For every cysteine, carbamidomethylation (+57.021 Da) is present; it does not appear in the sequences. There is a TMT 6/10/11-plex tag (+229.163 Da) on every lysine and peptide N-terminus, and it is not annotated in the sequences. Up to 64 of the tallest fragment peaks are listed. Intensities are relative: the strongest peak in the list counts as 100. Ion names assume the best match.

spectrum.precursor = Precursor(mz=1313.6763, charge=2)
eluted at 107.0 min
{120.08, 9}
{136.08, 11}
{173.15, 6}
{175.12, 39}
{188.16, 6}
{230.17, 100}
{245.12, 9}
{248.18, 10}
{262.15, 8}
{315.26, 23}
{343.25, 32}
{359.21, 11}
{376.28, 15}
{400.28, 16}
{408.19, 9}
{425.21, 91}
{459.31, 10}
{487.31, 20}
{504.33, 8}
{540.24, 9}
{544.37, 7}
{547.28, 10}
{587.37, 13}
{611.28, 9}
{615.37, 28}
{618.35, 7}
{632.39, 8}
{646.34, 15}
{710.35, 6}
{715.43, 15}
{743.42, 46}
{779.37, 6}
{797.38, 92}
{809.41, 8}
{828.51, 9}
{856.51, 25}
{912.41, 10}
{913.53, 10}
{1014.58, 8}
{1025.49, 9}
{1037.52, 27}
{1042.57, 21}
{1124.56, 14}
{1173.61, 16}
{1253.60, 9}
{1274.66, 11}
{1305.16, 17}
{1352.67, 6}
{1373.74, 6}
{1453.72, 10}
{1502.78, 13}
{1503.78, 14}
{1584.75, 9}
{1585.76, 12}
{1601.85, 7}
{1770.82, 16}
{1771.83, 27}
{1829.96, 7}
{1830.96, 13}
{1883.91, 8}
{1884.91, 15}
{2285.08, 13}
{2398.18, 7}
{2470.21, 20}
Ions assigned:
m/z 136.08: Imm-Y
m/z 175.12: y1+
m/z 230.17: whole tag
m/z 245.12: y2-NH3+
m/z 262.15: y2+
m/z 315.26: a1+
m/z 343.25: b1+
m/z 400.28: b2+
m/z 408.19: y3-NH3+
m/z 425.21: y3+
m/z 459.31: a3+
m/z 487.31: b3+
m/z 540.24: y4+
m/z 587.37: a4+
m/z 611.28: y5+
m/z 615.37: b4+
m/z 710.35: y6+
m/z 715.43: a5+
m/z 743.42: b5+
m/z 779.37: y7-H2O+
m/z 797.38: y7+
m/z 828.51: a6+
m/z 856.51: b6+
m/z 912.41: y8+
m/z 913.53: b7+
m/z 1014.58: a8+
m/z 1025.49: y9+
m/z 1042.57: b8+
m/z 1124.56: y10+
m/z 1173.61: b9+
m/z 1253.60: y11+
m/z 1274.66: b10+
m/z 1305.16: parent-NH3++
m/z 1352.67: y12+
m/z 1373.74: b11+
m/z 1453.72: y13+
m/z 1502.78: b12+
m/z 1503.78: b12+ isotope
m/z 1584.75: y14+
m/z 1585.76: y14+ isotope
m/z 1601.85: b13+
m/z 1770.82: y16+
m/z 1771.83: y16+ isotope
m/z 1829.96: b15+
m/z 1830.96: b15+ isotope
m/z 1883.91: y17+
m/z 1884.91: y17+ isotope
Assignment: LGSQQLGEMTVEVIDSVADYSR 0.90
Modifications: only the fixed ones
Calculated mass: 2625.3159 Da
Mass error: +8.4 ppm
Share of listed intensity explained: 83%
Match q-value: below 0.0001
From protein: phosphoglucomutase (alpha-D-glucose-1,6-bisphosphate-dependent) (Synpcc7942_0156, Q31RY1)
Protein positions: 166-187
Order taken from the database: none

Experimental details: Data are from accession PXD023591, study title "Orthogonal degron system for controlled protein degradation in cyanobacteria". The sample was taken from Synechococcus elongatus PCC 7942 = FACHB-805. Conditions of this sample: strain: PCC 7942; method: TMT labelling, nanoLC-MS/MS Q Exactive HF-X, HCD DDA; mixed conditions: uninduced, 2 h induced, 4 h induced degron system (3 replicates each). Proteins were digested with trypsin.